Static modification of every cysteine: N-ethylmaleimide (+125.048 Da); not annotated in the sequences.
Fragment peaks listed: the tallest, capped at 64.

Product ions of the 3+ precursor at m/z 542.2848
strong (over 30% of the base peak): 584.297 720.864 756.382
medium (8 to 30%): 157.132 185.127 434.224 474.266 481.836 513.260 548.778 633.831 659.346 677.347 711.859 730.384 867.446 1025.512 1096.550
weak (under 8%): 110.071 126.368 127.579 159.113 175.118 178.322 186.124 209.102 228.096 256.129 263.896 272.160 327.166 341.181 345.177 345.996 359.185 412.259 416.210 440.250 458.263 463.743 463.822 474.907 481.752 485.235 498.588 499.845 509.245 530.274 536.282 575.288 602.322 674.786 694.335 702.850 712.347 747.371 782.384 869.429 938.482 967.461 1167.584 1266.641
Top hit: LASSVAASAHAGQPTTR (prob. 0.99)
Calculated mass: 1623.8329 Da
Precursor mass error: -0.2 ppm
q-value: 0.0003
Protein match: RNA polymerase Rpc34 subunit-domain containing protein (FGENESH: predicted gene_3.663, A0A0K3CGR5)
Precursor neutral mass: 1623.833 Da
Matched peaks: 110.071: imm H | 157.132: a2 | 175.118: y1 | 185.127: b2 | 209.102: internal-AH | 272.160: b3 | 327.166: internal-QPT | 341.181: b4-H2O | 345.177: internal-ASSV | 434.224: y8^2+ | 440.250: b5-H2O | 458.263: b5 | 474.266: y4 | 513.260: y10^2+ | 536.282: parent-H2O^3+ | 548.778: y11^2+ | 575.288: y12-H2O^2+ | 584.297: y12^2+ | 602.322: y5 | 633.831: y13^2+ | 659.346: y6 | 677.347: y14^2+ | 711.859: y15-H2O^2+ | 712.347: y15-NH3^2+ | 720.864: y15^2+ | 730.384: y7 | 747.371: y16-H2O^2+ | 756.382: y16^2+ | 867.446: y8 | 938.482: y9 | 1025.512: y10 | 1096.550: y11 | 1167.584: y12

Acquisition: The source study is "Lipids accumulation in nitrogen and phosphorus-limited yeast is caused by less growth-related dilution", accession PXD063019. The study covers Yarrowia lipolytica and Rhodotorula toruloides. Experimental condition: strain: IFO0880; material: cells; method: label-free data-dependent acquisition, Orbitrap Fusion Lumos. The peptides come from proteins digested with trypsin. The spectra were recorded with HCD fragmentation.